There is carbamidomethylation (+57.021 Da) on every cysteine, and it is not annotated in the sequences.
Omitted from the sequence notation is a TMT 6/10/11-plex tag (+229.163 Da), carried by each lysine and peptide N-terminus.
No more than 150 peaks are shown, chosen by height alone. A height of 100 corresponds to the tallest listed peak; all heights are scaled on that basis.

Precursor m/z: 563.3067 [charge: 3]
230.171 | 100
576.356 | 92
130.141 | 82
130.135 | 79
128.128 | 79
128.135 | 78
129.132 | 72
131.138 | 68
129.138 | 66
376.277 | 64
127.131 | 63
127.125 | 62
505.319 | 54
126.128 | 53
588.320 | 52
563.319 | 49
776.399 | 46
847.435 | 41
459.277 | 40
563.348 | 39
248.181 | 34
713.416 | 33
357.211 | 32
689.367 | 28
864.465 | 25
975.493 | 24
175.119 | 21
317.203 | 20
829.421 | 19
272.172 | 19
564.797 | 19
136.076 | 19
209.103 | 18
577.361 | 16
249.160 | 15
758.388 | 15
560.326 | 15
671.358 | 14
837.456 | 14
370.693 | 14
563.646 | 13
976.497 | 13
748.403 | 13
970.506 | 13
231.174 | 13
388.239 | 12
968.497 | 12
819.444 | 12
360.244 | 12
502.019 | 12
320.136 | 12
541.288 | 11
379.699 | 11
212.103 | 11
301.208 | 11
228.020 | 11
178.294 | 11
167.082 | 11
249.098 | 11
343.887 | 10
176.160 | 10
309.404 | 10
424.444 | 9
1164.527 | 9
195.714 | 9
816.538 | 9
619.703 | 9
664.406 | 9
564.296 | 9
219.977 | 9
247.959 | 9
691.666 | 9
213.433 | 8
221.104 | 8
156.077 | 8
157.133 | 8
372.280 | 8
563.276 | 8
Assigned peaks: reporter 126.13, reporter 127.13, reporter 127.13, reporter 128.13, reporter 128.14, reporter 129.13, reporter 129.14, reporter 130.14, reporter 130.14, reporter 131.14, int(HA) 209.10, whole tag 230.17, whole tag isotope 231.17, b1 317.20, y4++ 357.21, a2 360.24, y1 376.28, b2 388.24, b3 459.28, y2 505.32, a4 560.33, y3 576.36, y3 isotope 577.36, b4 588.32, b5-H2O 671.36, b5 689.37, y4 713.42, a6 748.40, b6-H2O 758.39, b6 776.40, a7 819.44, b7-H2O 829.42, b7 847.44, b8 975.49, b8 isotope 976.50
Putative IDs:
  SAAETSAQHAEK (confidence 99%)
Modifications: only the fixed ones
Elemental formula: C65[13C]8H120N18[15N]2O25
Precursor error: +2.4 ppm
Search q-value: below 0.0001
Organism: Mus musculus
Observed mass: 1686.898 Da

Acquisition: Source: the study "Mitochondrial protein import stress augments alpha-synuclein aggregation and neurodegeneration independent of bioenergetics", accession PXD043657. Sample source (organism): Mus musculus. The sample: material: spinal cord, Triton X-100 insoluble fraction; extract: 0.5% Triton X-100 insoluble fraction. Digested with trypsin. Data acquired on Orbitrap Fusion Lumos.